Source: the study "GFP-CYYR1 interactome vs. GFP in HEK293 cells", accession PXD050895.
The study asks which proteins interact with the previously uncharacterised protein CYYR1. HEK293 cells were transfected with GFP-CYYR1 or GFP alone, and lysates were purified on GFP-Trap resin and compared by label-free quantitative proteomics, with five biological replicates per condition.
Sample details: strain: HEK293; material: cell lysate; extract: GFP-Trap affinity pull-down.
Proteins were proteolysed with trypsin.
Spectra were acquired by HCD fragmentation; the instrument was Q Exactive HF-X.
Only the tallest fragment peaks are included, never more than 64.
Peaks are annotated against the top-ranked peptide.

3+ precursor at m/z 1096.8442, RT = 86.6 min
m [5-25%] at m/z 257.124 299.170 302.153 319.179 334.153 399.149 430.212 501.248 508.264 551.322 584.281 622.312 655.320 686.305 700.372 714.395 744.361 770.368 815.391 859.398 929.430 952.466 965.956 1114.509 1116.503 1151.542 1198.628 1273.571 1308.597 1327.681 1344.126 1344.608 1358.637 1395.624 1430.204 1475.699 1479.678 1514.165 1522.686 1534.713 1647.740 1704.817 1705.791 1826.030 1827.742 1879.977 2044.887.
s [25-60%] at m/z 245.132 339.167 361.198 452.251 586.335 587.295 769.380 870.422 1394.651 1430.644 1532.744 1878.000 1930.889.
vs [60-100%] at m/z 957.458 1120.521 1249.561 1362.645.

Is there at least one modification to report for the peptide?
No modifications to list.

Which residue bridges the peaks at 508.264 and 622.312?
Gap 114.048: asparagine (N), residue mass 114.043.

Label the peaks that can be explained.
361.198	y2
508.264	y3
622.312	y4
769.380	y5
870.422	y6
957.458	y7
1120.521	y8
1249.561	y9
1362.645	y10
1532.744	y12
1704.817	y14
1930.889	y16
965.956	y16(2+)
1151.542	y19(2+)
1308.597	y22(2+)
1344.126	y23(2+)
1394.651	y24(2+)
1522.686	y27(2+)
245.132	b2
302.153	b3
430.212	b4
501.248	b5
744.361	b8
859.398	b9
1116.503	b11
1358.637	b13
815.391	y13-18(2+)
1514.165	y27-17(2+)
584.281	b6-18
655.320	b7-18
257.124	int. GQA
299.170	int. IGQ
334.153	int. FW
399.149	int. PEGD

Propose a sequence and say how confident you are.
#1 MIGQATAADQEKNPEGDGLLEYSTFNFWR, probability 0.99